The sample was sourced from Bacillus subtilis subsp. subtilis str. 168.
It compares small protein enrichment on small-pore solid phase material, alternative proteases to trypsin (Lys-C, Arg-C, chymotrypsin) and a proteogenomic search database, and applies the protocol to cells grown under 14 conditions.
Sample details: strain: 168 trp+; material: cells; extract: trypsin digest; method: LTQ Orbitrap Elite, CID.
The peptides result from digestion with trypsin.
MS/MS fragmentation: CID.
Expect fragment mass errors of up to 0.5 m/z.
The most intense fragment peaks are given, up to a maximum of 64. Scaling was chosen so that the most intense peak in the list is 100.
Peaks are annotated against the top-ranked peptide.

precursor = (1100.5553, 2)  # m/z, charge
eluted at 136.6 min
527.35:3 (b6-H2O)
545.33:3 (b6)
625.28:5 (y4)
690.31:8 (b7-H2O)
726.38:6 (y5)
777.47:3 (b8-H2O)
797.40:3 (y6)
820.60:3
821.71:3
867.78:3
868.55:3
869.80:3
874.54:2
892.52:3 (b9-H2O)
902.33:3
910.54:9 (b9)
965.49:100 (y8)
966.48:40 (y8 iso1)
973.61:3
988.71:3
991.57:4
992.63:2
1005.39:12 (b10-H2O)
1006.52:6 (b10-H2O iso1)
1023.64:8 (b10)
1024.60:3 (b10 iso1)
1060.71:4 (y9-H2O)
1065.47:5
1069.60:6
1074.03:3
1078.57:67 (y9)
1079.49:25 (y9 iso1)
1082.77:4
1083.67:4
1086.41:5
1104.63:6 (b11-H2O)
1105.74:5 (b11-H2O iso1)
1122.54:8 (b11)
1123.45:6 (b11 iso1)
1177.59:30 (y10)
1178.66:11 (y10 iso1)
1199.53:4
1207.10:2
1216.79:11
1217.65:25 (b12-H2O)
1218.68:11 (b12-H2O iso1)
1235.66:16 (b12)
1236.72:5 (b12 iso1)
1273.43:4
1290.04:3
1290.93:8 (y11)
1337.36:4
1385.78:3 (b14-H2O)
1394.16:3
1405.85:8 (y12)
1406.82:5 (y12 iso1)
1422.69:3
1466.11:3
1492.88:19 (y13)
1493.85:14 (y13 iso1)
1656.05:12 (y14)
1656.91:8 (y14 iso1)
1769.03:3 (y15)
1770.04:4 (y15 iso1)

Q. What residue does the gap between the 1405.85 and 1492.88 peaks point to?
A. Gap: 87.03 | Match: serine (S) | Residue mass: 87.03

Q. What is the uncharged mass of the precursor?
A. 2199.096 Da, found by subtracting 1.00728 from the m/z and multiplying the difference by 2.

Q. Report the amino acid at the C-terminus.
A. Lysine (K)

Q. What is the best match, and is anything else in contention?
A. MAGTALYSDIVLPAATWYEK, confident

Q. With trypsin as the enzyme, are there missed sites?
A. The peptide contains none.

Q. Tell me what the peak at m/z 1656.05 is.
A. The signal at m/z 1656.05 corresponds to y14, namely the last 14 residues (YSDIVLPAATWYEK), charge 1+.

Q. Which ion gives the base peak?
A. At m/z 965.49: y8, corresponding to the last 8 residues (PAATWYEK), charge 1+.